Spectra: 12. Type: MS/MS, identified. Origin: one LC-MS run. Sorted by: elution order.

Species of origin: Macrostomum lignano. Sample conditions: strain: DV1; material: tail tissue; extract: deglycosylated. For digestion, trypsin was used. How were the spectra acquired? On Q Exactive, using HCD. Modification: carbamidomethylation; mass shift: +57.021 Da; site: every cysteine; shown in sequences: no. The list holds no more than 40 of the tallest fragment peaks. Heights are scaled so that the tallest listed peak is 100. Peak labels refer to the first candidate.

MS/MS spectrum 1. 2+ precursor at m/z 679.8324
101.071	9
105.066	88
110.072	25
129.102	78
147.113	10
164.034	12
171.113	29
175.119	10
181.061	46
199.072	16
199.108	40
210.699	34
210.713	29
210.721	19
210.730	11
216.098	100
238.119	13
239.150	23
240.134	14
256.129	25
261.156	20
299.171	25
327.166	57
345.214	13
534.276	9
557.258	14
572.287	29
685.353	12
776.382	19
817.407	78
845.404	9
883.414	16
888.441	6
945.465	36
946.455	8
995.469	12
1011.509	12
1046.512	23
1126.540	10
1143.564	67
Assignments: y2 +KN (261.156), y8 (817.407), y9 +A (888.441), y10 +G (945.465), y11 +T (1046.512), y12 +P (1143.564), y12++ (572.287), b2 +SQ (216.098), y12-NH3 (1126.540), b2-NH3 (199.072), int(PTG-H2O) (238.119), int(APA) (240.134), int(PTG) (256.129), int(QPT) (327.166), int(PASTAE) (557.258), imm(Q) (101.071)
Sequences that fit:
- SQPTGAPASTAEKN: fairly high
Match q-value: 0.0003

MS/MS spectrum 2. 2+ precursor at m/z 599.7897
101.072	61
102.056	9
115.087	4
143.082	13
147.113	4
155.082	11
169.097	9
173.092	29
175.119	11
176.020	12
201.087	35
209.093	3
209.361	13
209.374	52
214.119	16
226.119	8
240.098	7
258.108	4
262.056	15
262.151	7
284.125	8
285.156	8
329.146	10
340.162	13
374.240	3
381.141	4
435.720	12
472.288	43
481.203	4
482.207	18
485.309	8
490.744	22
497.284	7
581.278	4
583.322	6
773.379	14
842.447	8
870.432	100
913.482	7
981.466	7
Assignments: y1 +R (175.119), y2 +S (262.151), y4 +PL (472.288), y7 +GDE (773.379), y8 +P (870.432), y8++ (435.720), b2 +AE (201.087), b3 +Q (329.146), y5-H2O (583.322), y9-NH3 (981.466), y9-H2O++ (490.744), a2 (173.092), int(PG) (155.082), int(QP) (226.119), int(EQ-H2O) (240.098), int(EQ) (258.108), imm(Q) (101.072), imm(E) (102.056)
Sequences that fit:
- AEQPGDEPLSR: high
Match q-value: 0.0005

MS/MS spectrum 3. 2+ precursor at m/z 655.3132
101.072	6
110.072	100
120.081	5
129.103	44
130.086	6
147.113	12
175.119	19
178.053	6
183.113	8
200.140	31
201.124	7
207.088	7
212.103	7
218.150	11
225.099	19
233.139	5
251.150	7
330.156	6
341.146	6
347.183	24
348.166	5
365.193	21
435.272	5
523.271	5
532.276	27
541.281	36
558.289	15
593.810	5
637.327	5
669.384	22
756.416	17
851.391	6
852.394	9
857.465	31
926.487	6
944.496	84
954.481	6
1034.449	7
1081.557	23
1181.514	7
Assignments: y1 +K (147.113), y2 +A (218.150), y5 +PNE (558.289), y9 (1034.449), y10 +F (1181.514), y1-H2O (129.103), y1-NH3 (130.086), y2-H2O (200.140), y2-NH3 (201.124), imm(F) (120.081)
Sequences that fit:
- KFDEMTPNEAK: fairly high
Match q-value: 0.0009

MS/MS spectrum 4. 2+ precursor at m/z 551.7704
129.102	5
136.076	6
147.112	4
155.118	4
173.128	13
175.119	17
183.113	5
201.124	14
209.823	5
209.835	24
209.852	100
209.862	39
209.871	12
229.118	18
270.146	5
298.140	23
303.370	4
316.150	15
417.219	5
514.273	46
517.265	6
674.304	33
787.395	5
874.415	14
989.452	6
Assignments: y1 +R (175.119), y4 +ANG (417.219), y5 +P (514.273), y6 +C (674.304), y7 +I (787.395), y8 +S (874.415), y9 +D (989.452), b2 +ID (229.118), b3 +S (316.150), b3-H2O (298.140), a2 (201.124)
Sequences that fit:
- IDSICPANGR: high
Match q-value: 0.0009

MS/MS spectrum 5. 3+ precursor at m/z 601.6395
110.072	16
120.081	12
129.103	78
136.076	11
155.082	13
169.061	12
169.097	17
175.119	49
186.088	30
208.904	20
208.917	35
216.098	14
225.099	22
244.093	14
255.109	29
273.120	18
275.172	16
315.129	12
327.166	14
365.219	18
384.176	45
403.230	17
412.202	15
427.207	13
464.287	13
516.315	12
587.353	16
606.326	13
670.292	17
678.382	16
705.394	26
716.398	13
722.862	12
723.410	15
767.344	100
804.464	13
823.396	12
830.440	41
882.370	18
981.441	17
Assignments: y1 +R (175.119), y3 +HD (427.207), y5 +NE (670.292), y6 +P (767.344), y6++ (384.176), y7 +D (882.370), y8 +V (981.441), y13++ (722.862), b7 (723.410), y2-NH3 (273.120), b6-H2O (606.326), b7-H2O (705.394), b8-H2O (804.464), b8-NH3++ (403.230), int(PA) (169.097), int(NE-CO) (216.098), int(NE) (244.093), int(PPAV) (365.219), int(PPAVV) (464.287), imm(H) (110.072)
Sequences that fit:
- ETKPPAVVVDPNEHDR: high
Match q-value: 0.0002

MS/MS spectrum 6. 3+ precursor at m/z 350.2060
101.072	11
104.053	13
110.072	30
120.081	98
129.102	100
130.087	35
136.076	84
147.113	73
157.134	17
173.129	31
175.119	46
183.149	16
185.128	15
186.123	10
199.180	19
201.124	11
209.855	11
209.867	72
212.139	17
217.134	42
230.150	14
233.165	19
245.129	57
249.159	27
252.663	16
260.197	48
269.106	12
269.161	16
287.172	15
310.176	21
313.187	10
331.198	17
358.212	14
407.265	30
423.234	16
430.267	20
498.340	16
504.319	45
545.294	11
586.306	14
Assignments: y1 +K (147.113), y2 +L (260.197), y3 +F (407.265), y4 +P (504.319), y4++ (252.663), y5++ +D (310.176), b2 +KT (230.150), b3 +T (331.198), b4 +V (430.267), b5 +D (545.294), y1-H2O (129.102), y1-NH3 (130.087), b2-H2O (212.139), b3-H2O (313.187), int(PFL) (358.212), imm(F) (120.081)
Sequences that fit:
- KTTVDPFLK: high
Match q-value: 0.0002

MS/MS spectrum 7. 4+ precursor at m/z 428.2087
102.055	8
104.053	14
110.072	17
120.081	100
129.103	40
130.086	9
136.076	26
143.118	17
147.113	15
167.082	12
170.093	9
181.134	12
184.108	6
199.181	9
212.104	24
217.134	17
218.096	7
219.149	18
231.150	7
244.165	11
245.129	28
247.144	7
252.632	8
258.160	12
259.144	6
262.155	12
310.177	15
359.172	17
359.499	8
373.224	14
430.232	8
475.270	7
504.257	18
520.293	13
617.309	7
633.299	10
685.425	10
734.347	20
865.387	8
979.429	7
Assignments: y1 +K (147.113), y2 +Y (310.177), y4 +GH (504.257), y4++ (252.632), y5 +E (633.299), y6 +T (734.347), y7 +M (865.387), y8 +N (979.429), y9+++ +P (359.499), b3 +KFP (373.224), b4 +F (520.293), y1-H2O (129.103), y1-NH3 (130.086), b2-H2O (258.160), b2-NH3 (259.144), b5-NH3 (617.309), int(NP-CO) (184.108), int(NP) (212.104), int(FP-CO) (217.134), int(FP) (245.129), int(PFN) (359.172), imm(E) (102.055), imm(M) (104.053), imm(H) (110.072), imm(F) (120.081), imm(Y) (136.076)
Sequences that fit:
- KFPFNPNMTEGHYK: high
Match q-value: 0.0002

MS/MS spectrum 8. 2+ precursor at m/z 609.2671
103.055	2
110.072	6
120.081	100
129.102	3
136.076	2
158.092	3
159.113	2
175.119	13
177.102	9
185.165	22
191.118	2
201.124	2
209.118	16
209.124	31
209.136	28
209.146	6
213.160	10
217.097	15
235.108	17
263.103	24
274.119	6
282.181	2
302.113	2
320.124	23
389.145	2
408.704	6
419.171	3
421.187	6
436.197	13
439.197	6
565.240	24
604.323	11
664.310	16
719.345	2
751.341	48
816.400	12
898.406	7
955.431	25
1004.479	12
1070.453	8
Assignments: y1 +R (175.119), y3 +TC (436.197), y4 +E (565.240), y5 +V (664.310), y6 +S (751.341), y7 +F (898.406), y8 +G (955.431), y9 +D (1070.453), b2 +FD (263.103), b3 +G (320.124), y1-NH3 (158.092), y3-NH3 (419.171), b3-H2O (302.113), a2 (235.108), imm(F) (120.081)
Sequences that fit:
- FDGFSVETCR: high
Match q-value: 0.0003

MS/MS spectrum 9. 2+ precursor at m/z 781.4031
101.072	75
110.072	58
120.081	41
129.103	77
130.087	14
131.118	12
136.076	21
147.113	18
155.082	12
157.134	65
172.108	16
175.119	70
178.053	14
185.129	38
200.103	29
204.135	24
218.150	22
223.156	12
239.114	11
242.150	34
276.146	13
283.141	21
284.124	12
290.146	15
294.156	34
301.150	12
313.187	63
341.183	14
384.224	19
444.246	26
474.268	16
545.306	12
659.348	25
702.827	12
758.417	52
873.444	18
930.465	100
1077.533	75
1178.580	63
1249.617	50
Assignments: y1 +R (175.119), y2 +D (290.146), y4 +AI (474.268), y5 +A (545.306), y6 +N (659.348), y7 +V (758.417), y8 +D (873.444), y9 +G (930.465), y10 +F (1077.533), y11 +T (1178.580), y12 +A (1249.617), b2 +AI (185.129), b3 +Q (313.187), b4 +A (384.224), a2 (157.134), int(QA-CO) (172.108), int(QA) (200.103), int(IQ) (242.150), int(QAT-H2O) (283.141), int(QAT) (301.150), imm(Q) (101.072), imm(F) (120.081)
Sequences that fit:
- AIQATFGDVNAAIDR: high
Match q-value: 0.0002

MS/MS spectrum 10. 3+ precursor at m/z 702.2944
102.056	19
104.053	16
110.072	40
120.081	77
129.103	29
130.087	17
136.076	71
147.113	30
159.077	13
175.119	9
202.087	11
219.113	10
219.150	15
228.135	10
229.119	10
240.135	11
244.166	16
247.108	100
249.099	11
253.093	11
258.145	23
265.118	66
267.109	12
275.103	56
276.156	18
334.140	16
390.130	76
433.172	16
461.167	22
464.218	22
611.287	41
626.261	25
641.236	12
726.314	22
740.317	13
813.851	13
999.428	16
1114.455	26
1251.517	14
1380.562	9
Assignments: y1 +K (147.113), y2 +E (276.156), y4 +GM (464.218), y5 +F (611.287), y6 +D (726.314), y8 +CI (999.428), y9 +D (1114.455), y10 +H (1251.517), y10++ (626.261), y11 +E (1380.562), y12++ +V (740.317), y13++ +F (813.851), y1-H2O (129.103), y1-NH3 (130.087), y2-H2O (258.145), b2-H2O (275.103), b3-H2O (390.130), b4-H2O (461.167), a1 (102.056), a2 (265.118), int(AF) (219.113), int(VE) (229.119), int(EH-H2O) (249.099), int(HD) (253.093), int(EH) (267.109), int(DAF) (334.140), imm(M) (104.053), imm(H) (110.072), imm(F) (120.081), imm(Y) (136.076)
Sequences that fit:
- EYDAFVEHDCIDFGMEK: high
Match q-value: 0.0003

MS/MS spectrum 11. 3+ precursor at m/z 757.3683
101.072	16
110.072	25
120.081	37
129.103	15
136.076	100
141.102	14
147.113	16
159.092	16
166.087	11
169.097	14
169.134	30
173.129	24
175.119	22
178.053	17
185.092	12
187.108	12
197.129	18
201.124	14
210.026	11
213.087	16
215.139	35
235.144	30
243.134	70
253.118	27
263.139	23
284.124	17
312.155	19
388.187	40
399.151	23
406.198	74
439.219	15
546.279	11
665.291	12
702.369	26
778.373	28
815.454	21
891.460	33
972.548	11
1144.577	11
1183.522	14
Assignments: y1 +K (147.113), y3 +YE (439.219), y10 (1183.522), b2 +DP (213.087), b6 (665.291), b7 +L (778.373), b8 +L (891.460), y1-H2O (129.103), a2 (185.092), int(PVD) (312.155), int(ELY-H2O) (388.187), int(ELY) (406.198), imm(H) (110.072), imm(Y) (136.076)
Sequences that fit:
- DPDLSHLLPVDGNTDELYEK: fairly high
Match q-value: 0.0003

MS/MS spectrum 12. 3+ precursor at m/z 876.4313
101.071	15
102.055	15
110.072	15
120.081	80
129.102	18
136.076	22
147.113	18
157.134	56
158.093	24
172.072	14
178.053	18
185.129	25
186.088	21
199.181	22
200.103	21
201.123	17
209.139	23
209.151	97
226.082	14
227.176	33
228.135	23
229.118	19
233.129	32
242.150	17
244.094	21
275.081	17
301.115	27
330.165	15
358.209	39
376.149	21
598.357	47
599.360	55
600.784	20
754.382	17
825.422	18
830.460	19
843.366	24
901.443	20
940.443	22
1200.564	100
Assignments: y1 +K (147.113), y3 +PN (358.209), y7 (754.382), y8 +A (825.422), y9 +D (940.443), y11 +PY (1200.564), y11++ (600.784), b2 +AL (185.129), b3 +G (242.150), b9 (901.443), y1-H2O (129.102), a2 (157.134), int(LGG) (228.135), int(GGC) (275.081), int(GNE) (301.115), int(LTD) (330.165), int(PYD) (376.149), imm(E) (102.055), imm(H) (110.072), imm(Y) (136.076)
Sequences that fit:
- ALGGCLTDILGNELPYDASATHPNK: fairly high
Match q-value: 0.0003